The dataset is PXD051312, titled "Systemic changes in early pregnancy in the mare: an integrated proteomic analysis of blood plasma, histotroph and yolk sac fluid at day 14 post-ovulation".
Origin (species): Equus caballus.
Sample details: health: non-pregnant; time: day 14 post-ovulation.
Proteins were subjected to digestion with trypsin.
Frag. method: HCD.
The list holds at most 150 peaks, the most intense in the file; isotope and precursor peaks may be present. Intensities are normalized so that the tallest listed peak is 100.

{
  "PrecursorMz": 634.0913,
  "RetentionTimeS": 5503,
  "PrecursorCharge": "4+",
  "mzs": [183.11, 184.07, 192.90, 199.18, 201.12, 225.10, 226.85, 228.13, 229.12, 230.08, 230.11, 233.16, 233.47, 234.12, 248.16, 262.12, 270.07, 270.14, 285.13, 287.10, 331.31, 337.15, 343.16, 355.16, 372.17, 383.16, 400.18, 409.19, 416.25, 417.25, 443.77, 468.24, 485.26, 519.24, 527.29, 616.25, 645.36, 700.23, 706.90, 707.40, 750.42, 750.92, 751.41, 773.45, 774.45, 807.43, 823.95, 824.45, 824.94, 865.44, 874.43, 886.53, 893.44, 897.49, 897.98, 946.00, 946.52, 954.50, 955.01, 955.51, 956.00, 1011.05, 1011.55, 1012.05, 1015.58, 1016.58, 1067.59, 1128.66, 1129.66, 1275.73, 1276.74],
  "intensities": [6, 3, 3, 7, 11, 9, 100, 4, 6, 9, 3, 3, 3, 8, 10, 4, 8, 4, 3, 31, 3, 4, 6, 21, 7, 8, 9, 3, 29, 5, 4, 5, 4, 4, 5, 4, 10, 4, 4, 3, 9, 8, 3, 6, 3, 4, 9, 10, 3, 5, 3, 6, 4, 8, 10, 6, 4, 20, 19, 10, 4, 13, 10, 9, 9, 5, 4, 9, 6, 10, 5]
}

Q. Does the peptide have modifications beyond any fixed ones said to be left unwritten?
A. No, none.

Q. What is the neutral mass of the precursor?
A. 2532.336 Da, i.e. (m/z − 1.00728) × 4.

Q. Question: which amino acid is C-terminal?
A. K, that is, lysine.

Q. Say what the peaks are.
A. y2 248.16; int(PAT) 270.14; int(GND) 287.10; int(NDL) 343.16; int(FSH) 372.17; b4-NH3 383.16; b4 400.18; int(NFF) 409.19; y4 416.25; y4 isotope 417.25; y8^2 443.77; int(FFSH) 519.24; y5-NH3 527.29; y6 645.36; y12^2 706.90; y12^2 isotope 707.40; y13^2 750.42; y13^2 isotope 750.92; y7 773.45; y7 isotope 774.45; y21^3 807.43; y14^2 823.95; y14^2 isotope 824.45; y8 886.53; y15^2 897.49; y15^2 isotope 897.98; y16-NH3^2 946.00; y16^2 954.50; y17^2 1011.05; y17^2 isotope 1011.55; y17^2 2nd isotope 1012.05; y9 1015.58; y9 isotope 1016.58; y18^2 1067.59; y10 1128.66; y10 isotope 1129.66; y11 1275.73; y11 isotope 1276.74

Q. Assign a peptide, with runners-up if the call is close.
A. IGNDLLNFFSHFIELKTQPATK (high, 99%)

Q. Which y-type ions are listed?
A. y2, y4, y6, y7, y8, y9, y10, y11, y12, y13, y14, y15, y16, y17, y18 and y21.

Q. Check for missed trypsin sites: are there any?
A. Missed cleavages: 1; C-terminal to K16.

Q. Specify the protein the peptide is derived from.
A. Apolipoprotein A-II (APOA2, A0A9L0R4P3), residues 63 to 84.

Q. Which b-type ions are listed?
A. b4.